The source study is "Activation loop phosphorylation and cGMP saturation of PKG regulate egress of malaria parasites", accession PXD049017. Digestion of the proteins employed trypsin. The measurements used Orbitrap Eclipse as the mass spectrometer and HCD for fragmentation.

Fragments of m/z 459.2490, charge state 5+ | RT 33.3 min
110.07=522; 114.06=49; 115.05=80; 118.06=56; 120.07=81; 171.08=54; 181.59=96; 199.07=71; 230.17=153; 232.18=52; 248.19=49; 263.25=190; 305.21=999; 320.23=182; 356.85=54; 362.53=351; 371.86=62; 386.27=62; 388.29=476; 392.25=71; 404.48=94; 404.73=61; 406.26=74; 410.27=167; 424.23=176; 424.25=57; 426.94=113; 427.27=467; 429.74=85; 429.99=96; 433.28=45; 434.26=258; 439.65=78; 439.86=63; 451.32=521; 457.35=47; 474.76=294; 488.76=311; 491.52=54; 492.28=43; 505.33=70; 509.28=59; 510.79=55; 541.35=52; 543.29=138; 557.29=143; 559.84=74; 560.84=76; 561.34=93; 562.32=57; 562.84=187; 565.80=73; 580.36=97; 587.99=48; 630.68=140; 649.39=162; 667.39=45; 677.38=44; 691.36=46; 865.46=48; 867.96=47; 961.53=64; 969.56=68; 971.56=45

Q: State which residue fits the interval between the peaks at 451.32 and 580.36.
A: Measured gap 129.04 versus residue mass 129.04: a match to glutamate (E).

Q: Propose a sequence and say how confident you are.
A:
1. [TMTpro]-EQEREHK[TMTpro]S[Phospho]EK[TMTpro] - high, 99%

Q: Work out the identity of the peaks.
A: 451.32 -> y1; 580.36 -> y2; 434.26 -> b1; 562.32 -> b2; 691.36 -> b3; 424.23 -> b4²⁺; 488.76 -> b5²⁺; 557.29 -> b6²⁺; 371.86 -> b6³⁺; 649.39 -> y3-H3PO4; 541.35 -> y4-H3PO4²⁺; 406.26 -> a1; 439.65 -> precursor-H3PO4⁵⁺; 110.07 -> H immonium; 305.21 -> tag ion; 439.86 -> precursor-H3PO4⁵⁺ iso1

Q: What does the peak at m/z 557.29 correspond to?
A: The signal at m/z 557.29 is annotated b6²⁺: the first 6 residues (EQEREH), charge 2+.

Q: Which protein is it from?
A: J domain-containing protein (PF3D7_1142100, Q8IHU4), residues 2051 to 2060.

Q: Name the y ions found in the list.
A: y1 and y2.

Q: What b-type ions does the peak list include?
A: b1, b2, b3, b4, b5 and b6.